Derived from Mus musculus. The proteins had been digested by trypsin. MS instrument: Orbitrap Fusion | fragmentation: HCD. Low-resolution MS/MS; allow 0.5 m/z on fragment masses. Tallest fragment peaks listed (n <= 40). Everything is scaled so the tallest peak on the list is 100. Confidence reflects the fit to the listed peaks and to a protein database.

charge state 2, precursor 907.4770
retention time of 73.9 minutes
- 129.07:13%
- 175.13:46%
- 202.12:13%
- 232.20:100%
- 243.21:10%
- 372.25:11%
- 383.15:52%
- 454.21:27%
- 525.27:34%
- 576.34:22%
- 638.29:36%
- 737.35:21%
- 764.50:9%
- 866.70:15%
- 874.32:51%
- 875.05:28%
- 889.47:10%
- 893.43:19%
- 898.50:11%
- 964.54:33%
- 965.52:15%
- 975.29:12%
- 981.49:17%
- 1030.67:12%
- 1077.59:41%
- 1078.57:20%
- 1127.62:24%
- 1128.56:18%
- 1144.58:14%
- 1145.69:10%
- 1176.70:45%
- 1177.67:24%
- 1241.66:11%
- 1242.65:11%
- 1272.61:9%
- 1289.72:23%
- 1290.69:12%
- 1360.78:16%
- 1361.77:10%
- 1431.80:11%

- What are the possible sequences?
  1. LIEALSHEAIVLAAC(triox)GR (90%)

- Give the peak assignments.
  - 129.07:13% n/a
- 175.13:46% y1
- 202.12:13% n/a
- 232.20:100% y2
- 243.21:10% n/a
- 372.25:11% n/a
- 383.15:52% y3
- 454.21:27% y4
- 525.27:34% y5
- 576.34:22% n/a
- 638.29:36% y6
- 737.35:21% y7
- 764.50:9% b7
- 866.70:15% n/a
- 874.32:51% n/a
- 875.05:28% n/a
- 889.47:10% n/a
- 893.43:19% b8
- 898.50:11% prec-H2O++
- 964.54:33% b9
- 965.52:15% b9 13C
- 975.29:12% n/a
- 981.49:17% n/a
- 1030.67:12% n/a
- 1077.59:41% b10
- 1078.57:20% b10 13C
- 1127.62:24% n/a
- 1128.56:18% n/a
- 1144.58:14% n/a
- 1145.69:10% n/a
- 1176.70:45% b11
- 1177.67:24% b11 13C
- 1241.66:11% n/a
- 1242.65:11% n/a
- 1272.61:9% n/a
- 1289.72:23% b12
- 1290.69:12% b12 13C
- 1360.78:16% b13
- 1361.77:10% b13 13C
- 1431.80:11% b14

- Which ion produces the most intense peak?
  Peak m/z 232.20 -> y2: the last 2 residues (GR), charge 1+.